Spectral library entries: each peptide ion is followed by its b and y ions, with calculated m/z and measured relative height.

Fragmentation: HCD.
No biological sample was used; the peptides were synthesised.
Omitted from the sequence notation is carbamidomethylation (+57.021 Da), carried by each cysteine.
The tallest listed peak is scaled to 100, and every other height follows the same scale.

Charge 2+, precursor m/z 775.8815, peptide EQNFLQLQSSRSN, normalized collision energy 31
Ion at 220.0928, int. 5.0 (y2)
Ion at 258.1085, int. 35.0 (b2)
Ion at 372.1514, int. 18.0 (b3)
Ion at 376.1939, int. 9.0 (y3)
Ion at 463.2259, int. 21.0 (y4)
Ion at 519.2198, int. 18.0 (b4)
Ion at 550.2579, int. 55.0 (y5)
Ion at 678.3165, int. 68.0 (y6)
Ion at 791.4006, int. 93.0 (y7)
Ion at 919.4592, int. 100.0 (y8)
Ion at 1032.5432, int. 67.0 (y9)
Ion at 1179.6117, int. 24.0 (y10)
Ion at 1293.6545, int. 26.0 (y11)

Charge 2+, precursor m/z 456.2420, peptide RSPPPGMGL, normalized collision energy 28
Ion at 132.1019, int. 40.0 (y1)
Ion at 189.1234, int. 75.0 (y2)
Ion at 219.6266, int. 6.0 (b4²⁺)
Ion at 244.1404, int. 10.0 (b2)
Ion at 296.6637, int. 9.0 (b6²⁺)
Ion at 362.1840, int. 8.0 (b7²⁺)
Ion at 390.6947, int. 8.0 (b8²⁺)
Ion at 438.2459, int. 8.0 (b4)
Ion at 474.2381, int. 6.0 (y5)
Ion at 571.2908, int. 7.0 (y6)
Ion at 592.3202, int. 97.0 (b6)
Ion at 723.3607, int. 100.0 (b7)
Ion at 780.3821, int. 50.0 (b8)

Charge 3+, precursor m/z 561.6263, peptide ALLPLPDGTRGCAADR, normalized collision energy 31
Ion at 175.1190, int. 6.0 (y1)
Ion at 185.1284, int. 19.0 (b2)
Ion at 298.2125, int. 3.0 (b3)
Ion at 482.2249, int. 20.0 (y9²⁺)
Ion at 539.7383, int. 2.0 (y10²⁺)
Ion at 588.2647, int. 51.0 (y11²⁺)
Ion at 644.8068, int. 7.0 (y12²⁺)
Ion at 693.3331, int. 100.0 (y13²⁺)
Ion at 749.8752, int. 12.0 (y14²⁺)

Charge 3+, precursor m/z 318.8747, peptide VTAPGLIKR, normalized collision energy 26
Ion at 175.1190, int. 3.0 (y1)
Ion at 201.1234, int. 2.0 (b2)
Ion at 293.7054, int. 3.0 (y5²⁺)
Ion at 303.2139, int. 2.0 (y2)
Ion at 342.2318, int. 100.0 (y6²⁺)
Ion at 377.7503, int. 14.0 (y7²⁺)
Ion at 416.2980, int. 5.0 (y3)
Ion at 428.2742, int. 5.0 (y8²⁺)
Ion at 529.3820, int. 3.0 (y4)
Ion at 586.4035, int. 16.0 (y5)
Ion at 683.4563, int. 23.0 (y6)

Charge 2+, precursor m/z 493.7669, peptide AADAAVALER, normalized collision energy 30
Ion at 143.0815, int. 46.0 (b2)
Ion at 175.1190, int. 12.0 (y1)
Ion at 258.1085, int. 89.0 (b3)
Ion at 294.1792, int. 6.0 (y5²⁺)
Ion at 304.1616, int. 8.0 (y2)
Ion at 329.1456, int. 39.0 (b4)
Ion at 400.1827, int. 21.0 (b5)
Ion at 417.2456, int. 20.0 (y3)
Ion at 488.2827, int. 94.0 (y4)
Ion at 499.2511, int. 6.0 (b6)
Ion at 570.2882, int. 2.0 (b7)
Ion at 587.3511, int. 100.0 (y5)
Ion at 658.3882, int. 92.0 (y6)
Ion at 729.4254, int. 43.0 (y7)
Ion at 844.4523, int. 78.0 (y8)
Ion at 915.4894, int. 6.0 (y9)

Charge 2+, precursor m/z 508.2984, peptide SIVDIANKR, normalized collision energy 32
Ion at 175.1190, int. 33.0 (y1)
Ion at 201.1234, int. 56.0 (b2)
Ion at 300.1918, int. 7.0 (b3)
Ion at 301.1927, int. 9.0 (y5²⁺)
Ion at 303.2139, int. 2.0 (y2)
Ion at 358.7061, int. 10.0 (y6²⁺)
Ion at 408.2403, int. 39.0 (y7²⁺)
Ion at 415.2187, int. 8.0 (b4)
Ion at 417.2568, int. 9.0 (y3)
Ion at 464.7823, int. 5.0 (y8²⁺)
Ion at 488.2939, int. 36.0 (y4)
Ion at 601.3780, int. 41.0 (y5)
Ion at 716.4050, int. 83.0 (y6)
Ion at 815.4734, int. 100.0 (y7)

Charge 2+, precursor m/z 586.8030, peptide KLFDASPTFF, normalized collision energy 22
Ion at 166.0863, int. 57.0 (y1)
Ion at 242.1863, int. 2.0 (b2)
Ion at 313.1547, int. 67.0 (y2)
Ion at 389.2547, int. 5.0 (b3)
Ion at 414.2024, int. 2.0 (y3)
Ion at 430.7292, int. 3.0 (b8²⁺)
Ion at 504.2635, int. 11.0 (b9²⁺)
Ion at 511.2551, int. 27.0 (y4)
Ion at 575.3188, int. 16.0 (b5)
Ion at 598.2871, int. 16.0 (y5)
Ion at 662.3508, int. 30.0 (b6)
Ion at 669.3243, int. 3.0 (y6)
Ion at 759.4036, int. 3.0 (b7)
Ion at 784.3512, int. 3.0 (y7)
Ion at 860.4512, int. 100.0 (b8)
Ion at 931.4196, int. 2.0 (y8)
Ion at 1007.5197, int. 73.0 (b9)

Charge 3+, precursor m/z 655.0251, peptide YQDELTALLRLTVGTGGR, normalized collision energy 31
Ion at 175.1190, int. 3.0 (y1)
Ion at 292.1292, int. 14.0 (b2)
Ion at 407.1561, int. 4.0 (b3)
Ion at 447.2310, int. 3.0 (y5)
Ion at 458.7698, int. 2.0 (y9²⁺)
Ion at 515.3118, int. 2.0 (y10²⁺)
Ion at 536.1987, int. 2.0 (b4)
Ion at 546.2994, int. 2.0 (y6)
Ion at 571.8538, int. 4.0 (y11²⁺)
Ion at 607.3724, int. 10.0 (y12²⁺)
Ion at 647.3471, int. 2.0 (y7)
Ion at 657.8962, int. 28.0 (y13²⁺)
Ion at 714.4383, int. 21.0 (y14²⁺)
Ion at 760.4312, int. 2.0 (y8)
Ion at 778.9596, int. 19.0 (y15²⁺)
Ion at 836.4730, int. 100.0 (y16²⁺)
Ion at 900.5023, int. 9.0 (y17²⁺)

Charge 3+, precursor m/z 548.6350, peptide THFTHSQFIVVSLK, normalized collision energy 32
Ion at 147.1128, int. 52.0 (y1)
Ion at 239.1139, int. 100.0 (b2)
Ion at 260.1969, int. 19.0 (y2)
Ion at 312.6481, int. 21.0 (b5²⁺)
Ion at 347.2289, int. 43.0 (y3)
Ion at 356.1641, int. 17.0 (b6²⁺)
Ion at 386.1823, int. 24.0 (b3)
Ion at 420.1934, int. 43.0 (b7²⁺)
Ion at 446.2973, int. 33.0 (y4)
Ion at 487.2299, int. 9.0 (b4)
Ion at 493.7276, int. 67.0 (b8²⁺)
Ion at 545.3657, int. 50.0 (y5)
Ion at 550.2696, int. 56.0 (b9²⁺)
Ion at 579.3375, int. 36.0 (y10²⁺)
Ion at 599.8038, int. 22.0 (b10²⁺)
Ion at 624.2889, int. 7.0 (b5)
Ion at 629.8613, int. 10.0 (y11²⁺)
Ion at 658.4498, int. 38.0 (y6)
Ion at 703.3956, int. 41.0 (y12²⁺)
Ion at 711.3209, int. 8.0 (b6)
Ion at 805.5182, int. 54.0 (y7)
Ion at 839.3795, int. 8.0 (b7)
Ion at 933.5768, int. 13.0 (y8)
Ion at 986.4479, int. 20.0 (b8)
Ion at 1020.6088, int. 23.0 (y9)
Ion at 1099.5320, int. 10.0 (b9)